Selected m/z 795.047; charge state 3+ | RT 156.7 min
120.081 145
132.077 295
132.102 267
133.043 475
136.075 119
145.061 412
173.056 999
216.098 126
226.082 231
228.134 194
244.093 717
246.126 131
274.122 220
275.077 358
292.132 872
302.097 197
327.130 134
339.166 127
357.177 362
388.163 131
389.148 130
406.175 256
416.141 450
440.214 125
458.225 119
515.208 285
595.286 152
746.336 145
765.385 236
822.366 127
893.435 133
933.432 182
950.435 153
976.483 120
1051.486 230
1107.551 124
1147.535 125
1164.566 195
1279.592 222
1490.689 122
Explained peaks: [(132.102, "y1 +I"), (292.132, "y2 +C(cam)"), (406.175, "y3 +N"), (976.483, "y8"), (173.056, "b1 +(carb)-E"), (302.097, "b2 +E"), (416.141, "b3 +N"), (515.208, "b4 +V"), (822.366, "b7 +GLH"), (950.435, "b8 +Q"), (1051.486, "b9 +T"), (1164.566, "b10 +L"), (1279.592, "b11 +D"), (274.122, "y2-H2O"), (388.163, "y3-H2O"), (389.148, "y3-NH3"), (1147.535, "b10-NH3"), (1490.689, "b13-H2O"), (746.336, "b13-NH3++"), (145.061, "a1"), (216.098, "internal-EN-CO"), (226.082, "internal-EN-H2O"), (228.134, "internal-LN"), (244.093, "internal-EN"), (357.177, "internal-LDQ"), (458.225, "internal-QTLD"), (133.043, "imm(C(cam))")]
Candidates:
  (carb)-EENVGLHQTLDQTLNELNC(cam)I [very likely]
Intensity explained: 78%
Bond coverage: 13 of 19
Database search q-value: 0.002
From protein: Tropomyosin alpha-4 chain (TPM4, P67936)
Position in protein: 229-248
Neutral mass: 2382.119 Da
Residues the ladder does not order: G5-H7, T13-L17

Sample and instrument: Sample origin: Homo sapiens. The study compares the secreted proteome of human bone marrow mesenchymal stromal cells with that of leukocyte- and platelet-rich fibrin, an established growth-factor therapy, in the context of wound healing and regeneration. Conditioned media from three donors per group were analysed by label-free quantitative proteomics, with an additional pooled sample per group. The sample: material: L-PRF conditioned medium; extract: conditioned medium, 3 kDa ultrafiltration. For digestion, trypsin was used. Instrument = LTQ Orbitrap Elite; fragmentation = HCD.